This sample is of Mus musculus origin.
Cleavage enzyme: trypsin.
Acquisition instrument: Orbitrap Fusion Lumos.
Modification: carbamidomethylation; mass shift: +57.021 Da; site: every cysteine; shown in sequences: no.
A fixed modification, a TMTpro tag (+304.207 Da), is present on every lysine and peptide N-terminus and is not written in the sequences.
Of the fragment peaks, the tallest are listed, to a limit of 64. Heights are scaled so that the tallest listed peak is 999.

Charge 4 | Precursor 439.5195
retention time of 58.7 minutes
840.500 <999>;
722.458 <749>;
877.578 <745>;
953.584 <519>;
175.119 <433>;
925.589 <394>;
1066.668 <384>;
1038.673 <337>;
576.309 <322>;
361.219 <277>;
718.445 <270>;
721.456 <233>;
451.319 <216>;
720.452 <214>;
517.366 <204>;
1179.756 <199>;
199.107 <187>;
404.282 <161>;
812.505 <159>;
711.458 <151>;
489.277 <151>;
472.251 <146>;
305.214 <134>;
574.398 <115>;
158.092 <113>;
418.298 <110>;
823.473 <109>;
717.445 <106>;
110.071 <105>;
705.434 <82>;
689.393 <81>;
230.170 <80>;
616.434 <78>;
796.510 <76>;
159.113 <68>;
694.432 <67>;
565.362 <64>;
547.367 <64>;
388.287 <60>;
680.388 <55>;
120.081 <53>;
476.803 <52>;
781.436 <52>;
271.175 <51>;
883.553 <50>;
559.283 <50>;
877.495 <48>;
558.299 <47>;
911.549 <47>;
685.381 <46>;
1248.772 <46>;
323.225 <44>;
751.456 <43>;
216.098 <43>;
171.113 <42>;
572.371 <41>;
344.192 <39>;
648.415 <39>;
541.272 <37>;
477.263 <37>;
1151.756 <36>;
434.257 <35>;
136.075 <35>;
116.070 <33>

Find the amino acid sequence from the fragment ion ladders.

In neutral form, the 4+ precursor at m/z 439.5195 has a mass of 1754.049 Da.

y-ion ladder, read starting at the C-terminus, from H2O plus a proton (19.018):
y1 175.119: +156.101 = R
y3 361.219: +186.100 = possibly S + V (order not shown)
y4 489.277: +128.058 = Q
y5 576.309: +87.032 = S
y6 689.393: +113.084 = L/I
How far from the last y ion to MH+? 1065.66 = an unread stretch

The b ions, taken from the N-terminus, build up from a proton (1.007):
b1 418.298: +417.291 = L/I with the terminal +304.21
b2 574.398: +156.100 = R
b3 711.458: +137.060 = H
b4 840.500: +129.042 = E
b5 953.584: +113.084 = L/I
b6 1066.668: +113.084 = L/I
b7 1179.756: +113.088 = L/I

So far the sequence reads LRHELLLSQ[186.100]R, with masses in place of the unread parts. Mass does not tell L from I, so L stands for either.

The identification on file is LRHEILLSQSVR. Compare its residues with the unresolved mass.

SV accounts for the 186.100 gap (calc. 186.100).
The peptide's calculated mass is 1754.049 Da.

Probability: 99%
Fragment matches: [(175.119, "y1"), (361.219, "y3"), (489.277, "y4"), (576.309, "y5"), (689.393, "y6"), (418.298, "b1"), (574.398, "b2"), (711.458, "b3"), (840.500, "b4"), (953.584, "b5"), (1066.668, "b6"), (1179.756, "b7"), (158.092, "y1-17"), (344.192, "y3-17"), (472.251, "y4-17"), (558.299, "y5-18"), (559.283, "y5-17"), (694.432, "b3-17"), (823.473, "b4-17"), (1248.772, "b8-18"), (812.505, "a4"), (925.589, "a5"), (1038.673, "a6"), (1151.756, "a7"), (216.098, "int SQ"), (110.071, "immonium H"), (305.214, "intact tag")]